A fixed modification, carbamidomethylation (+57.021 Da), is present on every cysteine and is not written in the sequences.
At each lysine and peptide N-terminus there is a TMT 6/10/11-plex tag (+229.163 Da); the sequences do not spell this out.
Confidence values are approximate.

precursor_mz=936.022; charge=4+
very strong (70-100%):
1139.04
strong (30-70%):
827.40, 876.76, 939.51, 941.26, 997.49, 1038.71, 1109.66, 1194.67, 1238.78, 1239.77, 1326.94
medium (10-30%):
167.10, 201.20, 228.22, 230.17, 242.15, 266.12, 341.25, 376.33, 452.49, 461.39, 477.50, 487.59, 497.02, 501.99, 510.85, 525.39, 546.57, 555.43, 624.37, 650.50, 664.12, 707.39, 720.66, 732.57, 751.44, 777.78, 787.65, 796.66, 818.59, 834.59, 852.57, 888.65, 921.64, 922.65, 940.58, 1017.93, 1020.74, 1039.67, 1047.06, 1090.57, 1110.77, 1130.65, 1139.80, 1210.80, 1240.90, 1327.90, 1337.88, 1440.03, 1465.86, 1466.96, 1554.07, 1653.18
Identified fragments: 376.33 -> y1+ | 555.43 -> b8++ | 650.50 -> b3+ | 664.12 -> y9++ | 720.66 -> y10++ | 732.57 -> y4+ | 751.44 -> b4+ | 777.78 -> y11++ | 827.40 -> y12++ | 834.59 -> b5-H2O+ | 852.57 -> b5+ | 876.76 -> y13++ | 888.65 -> y5+ | 921.64 -> b6-H2O+ | 922.65 -> b6-H2O+ M+1 | 939.51 -> b6+ | 997.49 -> y15++ | 1020.74 -> b7-H2O+ | 1038.71 -> b7+ | 1039.67 -> b7+ M+1 | 1047.06 -> y16++ | 1090.57 -> y17++ | 1109.66 -> b8+ | 1110.77 -> b8+ M+1 | 1139.04 -> y18++ | 1238.78 -> b9+ | 1239.77 -> b9+ M+1 | 1326.94 -> y9+ | 1327.90 -> y9+ M+1 | 1337.88 -> b10+ | 1440.03 -> y10+ | 1465.86 -> b11+ | 1466.96 -> b11+ M+1 | 1554.07 -> y11+ | 1653.18 -> y12+
Candidate peptides:
1. ETW[+3.9949]TTSVAEVQPSVLQVVNLPLVERPVCK (high, 85%)
Mods: oxidation to kynurenine on W3
Chemical formula: C161[13C]8H280N40[15N]2O50S
Intensity explained: 66%
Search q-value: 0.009
Protein's organism: Bos taurus
Measured neutral mass: 3740.059 Da

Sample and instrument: Source species: Homo sapiens. Proteins were proteolysed with trypsin. Recorded with HCD fragmentation (instrument: Orbitrap Fusion). Fragment tolerance: 0.5 m/z.